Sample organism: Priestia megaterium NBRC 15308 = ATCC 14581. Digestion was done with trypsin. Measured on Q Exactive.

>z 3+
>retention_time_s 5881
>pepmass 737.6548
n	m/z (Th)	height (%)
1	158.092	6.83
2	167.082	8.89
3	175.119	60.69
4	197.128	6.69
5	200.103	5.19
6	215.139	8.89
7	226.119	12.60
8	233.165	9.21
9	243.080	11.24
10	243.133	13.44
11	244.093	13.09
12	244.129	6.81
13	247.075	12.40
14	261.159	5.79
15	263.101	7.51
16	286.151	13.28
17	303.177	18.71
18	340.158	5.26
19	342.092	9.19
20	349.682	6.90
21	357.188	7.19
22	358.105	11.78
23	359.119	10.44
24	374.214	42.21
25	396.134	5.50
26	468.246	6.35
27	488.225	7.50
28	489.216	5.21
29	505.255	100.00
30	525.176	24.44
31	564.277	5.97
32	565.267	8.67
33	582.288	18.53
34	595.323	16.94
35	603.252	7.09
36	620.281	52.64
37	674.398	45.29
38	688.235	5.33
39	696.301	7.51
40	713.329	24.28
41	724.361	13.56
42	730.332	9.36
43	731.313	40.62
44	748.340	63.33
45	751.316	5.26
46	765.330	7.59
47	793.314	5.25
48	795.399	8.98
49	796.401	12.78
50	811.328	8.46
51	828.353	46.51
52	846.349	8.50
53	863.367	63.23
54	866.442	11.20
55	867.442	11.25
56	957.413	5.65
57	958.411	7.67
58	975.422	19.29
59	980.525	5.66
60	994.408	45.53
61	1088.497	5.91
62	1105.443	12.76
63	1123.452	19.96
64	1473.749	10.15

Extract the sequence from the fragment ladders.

The precursor m/z of 737.6548 at charge 3+ translates to a neutral mass of 2209.943 Da.

With water plus a proton (19.018) as the starting point, the y ladder from the C-terminus reads:
y1 175.119: +156.101 = R
y2 303.177: +128.058 = Q
y3 374.214: +71.037 = A
y4 505.255: +131.041 = M
y5 620.281: +115.026 = D
y6 748.340: +128.059 = Q
y7 863.367: +115.027 = D
y8 994.408: +131.041 = M
y9 1123.452: +129.044 = E
MH+ exceeds the last y ion by 1087.50, corresponding to a gap (residues unknown)

b ladder as read from the N-terminus, with a proton (1.007) as the base:
b ion 468.246: +467.239 = a gap (residues unknown)
b ion 582.288: +114.042 = N
b ion 713.329: +131.041 = M
b ion 828.353: +115.024 = D
b ion 975.422: +147.069 = F
b ion 1088.497: +113.075 = L/I

Together the steps give [gap 467.239]NMDFLEMDQDMAQR, with each open stretch written as its mass. Any L could be I.

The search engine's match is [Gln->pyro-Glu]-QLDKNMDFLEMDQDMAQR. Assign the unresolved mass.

467.239 = [Gln->pyro-Glu]-QLDK (calculated 467.238)
Whole peptide: calculated 2209.944 Da, measured 2209.943.

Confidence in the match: confident
Fragment ions: y1-NH3 at 158.092, y1 at 175.119, a2 at 197.128, internal AQ at 200.103, internal LE-CO at 215.139, internal FL-CO at 233.165, internal LE at 243.133, internal DQ at 244.093, internal DK at 244.129, internal MD at 247.075, internal FL at 261.159, internal DF at 263.101, y2-NH3 at 286.151, y2 at 303.177, y3-NH3 at 357.188, internal DQD at 359.119, y3 at 374.214, b4 at 468.246, internal DKNM at 489.216, y4 at 505.255, b5-H2O at 564.277, b5-NH3 at 565.267, b5 at 582.288, y5-NH3 at 603.252, y5 at 620.281, b6-NH3 at 696.301, b6 at 713.329, y6-H2O at 730.332, y6-NH3 at 731.313, y6 at 748.340, b7-NH3 at 811.328, b7 at 828.353, y7-NH3 at 846.349, y7 at 863.367, b8-H2O at 957.413, b8 at 975.422, y8 at 994.408, b9 at 1088.497, y9-H2O at 1105.443, y9 at 1123.452